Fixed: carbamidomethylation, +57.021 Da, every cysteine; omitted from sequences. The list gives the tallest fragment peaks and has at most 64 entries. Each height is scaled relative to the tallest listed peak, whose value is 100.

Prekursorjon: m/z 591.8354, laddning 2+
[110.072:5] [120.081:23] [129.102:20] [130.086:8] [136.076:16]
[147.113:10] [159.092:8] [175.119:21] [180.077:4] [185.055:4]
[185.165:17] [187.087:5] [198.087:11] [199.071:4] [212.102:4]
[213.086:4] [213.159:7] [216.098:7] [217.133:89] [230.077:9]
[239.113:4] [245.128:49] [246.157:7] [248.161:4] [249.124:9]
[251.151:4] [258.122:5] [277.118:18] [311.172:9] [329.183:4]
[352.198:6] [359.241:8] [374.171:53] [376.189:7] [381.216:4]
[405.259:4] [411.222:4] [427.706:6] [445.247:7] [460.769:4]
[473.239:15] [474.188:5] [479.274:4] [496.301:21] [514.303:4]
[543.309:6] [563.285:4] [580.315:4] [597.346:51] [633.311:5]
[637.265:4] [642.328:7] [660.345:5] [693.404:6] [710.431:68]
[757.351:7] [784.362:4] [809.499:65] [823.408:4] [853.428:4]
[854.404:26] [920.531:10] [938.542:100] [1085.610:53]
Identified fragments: [(175.119, "y(1)+ +R"), (246.157, "y(2)+ +A"), (359.241, "y(3)+ +L"), (496.301, "y(4)+ +H"), (597.346, "y(5)+ +T"), (710.431, "y(6)+ +L"), (809.499, "y(7)+ +V"), (938.542, "y(8)+ +E"), (1085.610, "y(9)+ +F"), (543.309, "y(9)++"), (245.128, "b(2)+ +PF"), (374.171, "b(3)+ +E"), (473.239, "b(4)+ +V"), (479.274, "y(4)-NH3+"), (580.315, "y(5)-NH3+"), (693.404, "y(6)-NH3+"), (920.531, "y(8)-H2O+"), (460.769, "y(8)-H2O++"), (217.133, "a(2)+"), (445.247, "a(4)+"), (185.165, "int VL-CO"), (213.159, "int VL"), (239.113, "int TH"), (249.124, "int FE-CO"), (251.151, "int HL"), (277.118, "int FE"), (352.198, "int LTH"), (376.189, "int FEV"), (110.072, "Imm-H"), (120.081, "Imm-F")]
Hits:
1. PFEVLTHLAR (99%)
PTMs: none
Precursor mass error: +0.5 ppm
Explained intensity: 76%
Backbone bonds with an ion: 9 of 9
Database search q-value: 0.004

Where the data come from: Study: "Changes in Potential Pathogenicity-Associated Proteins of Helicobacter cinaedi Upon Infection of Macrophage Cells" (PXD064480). The sample was taken from Helicobacter cinaedi CCUG 18818 = ATCC BAA-847. The sample: strain: ATCC BAA-847. The protease here was trypsin. Spectra from Q Exactive HF.